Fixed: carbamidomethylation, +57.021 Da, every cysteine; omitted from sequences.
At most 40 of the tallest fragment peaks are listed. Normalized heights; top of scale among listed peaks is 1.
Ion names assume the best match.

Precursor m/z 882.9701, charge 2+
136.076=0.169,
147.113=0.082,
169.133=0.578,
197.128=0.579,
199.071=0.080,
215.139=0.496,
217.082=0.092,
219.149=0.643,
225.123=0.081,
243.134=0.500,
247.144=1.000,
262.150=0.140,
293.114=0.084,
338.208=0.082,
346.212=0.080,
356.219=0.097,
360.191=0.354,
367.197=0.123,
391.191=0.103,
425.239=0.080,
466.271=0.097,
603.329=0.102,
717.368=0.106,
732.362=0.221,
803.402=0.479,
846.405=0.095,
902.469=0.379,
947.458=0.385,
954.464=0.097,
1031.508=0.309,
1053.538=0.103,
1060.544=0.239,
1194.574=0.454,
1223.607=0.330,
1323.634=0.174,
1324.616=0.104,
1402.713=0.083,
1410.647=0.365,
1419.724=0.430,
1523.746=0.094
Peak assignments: y1 +K 147.113 | y3 +GY 367.197 | y4 +V 466.271 | y5 +H 603.329 | y6 +N 717.368 | y7 +E 846.405 | y8 +T 947.458 | y9 +I 1060.544 | y10 +Y 1223.607 | y12 +PV 1419.724 | b2 +VF 247.144 | b3 +V 346.212 | y12-NH3 1402.713 | a2 219.149 | int PVY 360.191 | Y immonium 136.076
Peptide: VFVPVYITENHVGYK
Match probability: 0.99
Elemental formula: C85H125N19O22; Precursor error: +0.6 ppm; Share of listed intensity explained: 43%; Bonds covered: 11 of 14; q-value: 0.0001; Measured neutral mass: 1763.926 Da; Stretches of unproven order: V1-F2, P4-V5, G13-Y14
Another precursor seems to contribute: EIISEYEVANNLESR [z=2] - b2 243.134 | y2 262.150 | b3 356.219 | y3 391.191 | y6 732.362 | y7 803.402 | y8 902.469 | y9 1031.508 | y10 1194.574 | y12 1410.647

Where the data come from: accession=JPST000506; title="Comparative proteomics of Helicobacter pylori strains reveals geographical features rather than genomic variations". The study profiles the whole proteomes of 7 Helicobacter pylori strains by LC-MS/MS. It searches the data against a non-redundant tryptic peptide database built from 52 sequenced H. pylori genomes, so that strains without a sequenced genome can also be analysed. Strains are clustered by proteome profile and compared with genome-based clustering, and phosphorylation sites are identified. Recorded for this sample: organism: Helicobacter pylori. Enzyme used for proteolysis: trypsin.